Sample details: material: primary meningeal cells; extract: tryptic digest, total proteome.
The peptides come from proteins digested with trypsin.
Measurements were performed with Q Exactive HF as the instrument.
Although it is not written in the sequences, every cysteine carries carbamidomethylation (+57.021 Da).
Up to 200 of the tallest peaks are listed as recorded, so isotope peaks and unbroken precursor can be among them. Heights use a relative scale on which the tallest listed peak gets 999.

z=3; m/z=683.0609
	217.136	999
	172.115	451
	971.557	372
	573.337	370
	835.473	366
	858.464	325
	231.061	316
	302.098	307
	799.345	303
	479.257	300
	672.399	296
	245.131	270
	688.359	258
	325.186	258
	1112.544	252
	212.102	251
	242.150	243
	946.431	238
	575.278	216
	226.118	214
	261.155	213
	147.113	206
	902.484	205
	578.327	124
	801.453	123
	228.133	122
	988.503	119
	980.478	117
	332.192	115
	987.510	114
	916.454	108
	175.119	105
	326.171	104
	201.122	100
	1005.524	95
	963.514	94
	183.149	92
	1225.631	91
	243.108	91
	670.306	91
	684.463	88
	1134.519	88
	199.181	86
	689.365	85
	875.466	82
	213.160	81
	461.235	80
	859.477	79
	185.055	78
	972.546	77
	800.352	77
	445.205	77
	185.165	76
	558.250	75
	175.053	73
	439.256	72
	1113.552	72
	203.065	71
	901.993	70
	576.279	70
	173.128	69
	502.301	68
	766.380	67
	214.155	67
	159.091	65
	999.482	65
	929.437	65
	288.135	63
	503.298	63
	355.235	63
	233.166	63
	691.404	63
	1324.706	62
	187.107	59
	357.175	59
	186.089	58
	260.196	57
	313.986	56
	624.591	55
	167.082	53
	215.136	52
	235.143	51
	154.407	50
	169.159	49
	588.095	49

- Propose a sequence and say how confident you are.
  KYPIDLAGLLQYVANQLK
Probability correct: 98%
Not ruled out: n/a

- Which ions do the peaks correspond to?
  147.113 [y1], 260.196 [y2], 502.301 [b4], 573.337 [y5], 672.399 [y6], 801.453 [b7], 835.473 [y7], 858.464 [b8], 963.514 [y8], 971.557 [b9]

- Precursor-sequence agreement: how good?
  Theory gives m/z 683.0577; the error is then +4.6 ppm.

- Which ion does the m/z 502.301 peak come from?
  Assignment for m/z 502.301: b4, i.e. the first 4 residues (KYPI), charge 1+.

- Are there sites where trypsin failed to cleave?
  1, located after K1.

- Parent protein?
  THO complex subunit 2 (THOC2, Q8NI27), residues 652 to 669.